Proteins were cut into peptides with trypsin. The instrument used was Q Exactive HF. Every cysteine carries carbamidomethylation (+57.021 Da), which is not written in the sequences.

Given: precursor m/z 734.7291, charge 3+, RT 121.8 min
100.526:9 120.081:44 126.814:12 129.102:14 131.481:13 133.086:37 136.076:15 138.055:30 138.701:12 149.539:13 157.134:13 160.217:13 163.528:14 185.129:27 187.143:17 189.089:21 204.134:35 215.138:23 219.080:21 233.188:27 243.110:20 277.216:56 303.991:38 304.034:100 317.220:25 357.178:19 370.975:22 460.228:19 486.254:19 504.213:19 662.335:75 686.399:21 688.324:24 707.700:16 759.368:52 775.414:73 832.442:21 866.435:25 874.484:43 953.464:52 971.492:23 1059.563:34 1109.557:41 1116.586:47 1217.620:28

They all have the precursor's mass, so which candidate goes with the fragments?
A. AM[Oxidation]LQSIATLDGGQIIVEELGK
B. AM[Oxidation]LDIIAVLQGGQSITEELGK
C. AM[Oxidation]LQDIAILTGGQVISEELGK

C, which is AM[Oxidation]LQDIAILTGGQVISEELGK. b and y ion matches: 4 for A, 3 for B and 12 for C.

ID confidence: almost certain, 99%
Ion assignments: 662.335 is y6, 775.414 is y7, 759.368 is b7, 1116.586 is y11, 874.484 is y8, 204.134 is y2, 1059.563 is y10, 1217.620 is y12, 317.220 is y3, 688.324 is b6, 219.080 is b2, 243.110 is int. GGQ, 357.178 is int. LQD, 460.228 is b4, 504.213 is int. M[Oxidation]LQD, 129.102 is y1-H2O